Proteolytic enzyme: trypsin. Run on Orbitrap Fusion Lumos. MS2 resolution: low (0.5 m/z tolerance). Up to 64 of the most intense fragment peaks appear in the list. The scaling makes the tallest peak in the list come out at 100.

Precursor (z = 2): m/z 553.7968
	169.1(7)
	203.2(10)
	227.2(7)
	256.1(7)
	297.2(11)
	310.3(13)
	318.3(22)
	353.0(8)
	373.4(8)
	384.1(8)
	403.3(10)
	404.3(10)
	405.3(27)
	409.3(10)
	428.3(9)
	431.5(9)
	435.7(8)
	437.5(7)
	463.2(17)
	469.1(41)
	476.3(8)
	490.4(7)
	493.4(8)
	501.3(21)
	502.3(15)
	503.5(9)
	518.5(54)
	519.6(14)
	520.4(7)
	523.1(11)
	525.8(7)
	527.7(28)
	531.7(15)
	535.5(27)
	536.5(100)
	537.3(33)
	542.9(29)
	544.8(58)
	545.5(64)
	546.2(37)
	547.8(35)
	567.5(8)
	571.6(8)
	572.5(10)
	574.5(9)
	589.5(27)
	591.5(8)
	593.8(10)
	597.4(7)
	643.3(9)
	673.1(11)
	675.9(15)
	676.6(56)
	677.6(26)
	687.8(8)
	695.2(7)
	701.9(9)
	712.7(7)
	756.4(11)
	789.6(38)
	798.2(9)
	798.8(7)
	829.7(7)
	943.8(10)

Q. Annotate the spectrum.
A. 405.3 [y_3 +DDR] | 676.6 [y_6 +SAL] | 789.6 [y_7 +L] | 469.1 [y_8 2+ +F] | 318.3 [b_3 +LGF] | 431.5 [b_4 +L] | 403.3 [a_4] | 490.4 [a_5] | 518.5 [y_4 or b_5] | 589.5 [y_5 or b_6] | 544.8 [parent-H2O 2+] | 677.6 [y_6 iso1]

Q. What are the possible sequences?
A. LGFLSALDDR (prob. 98%)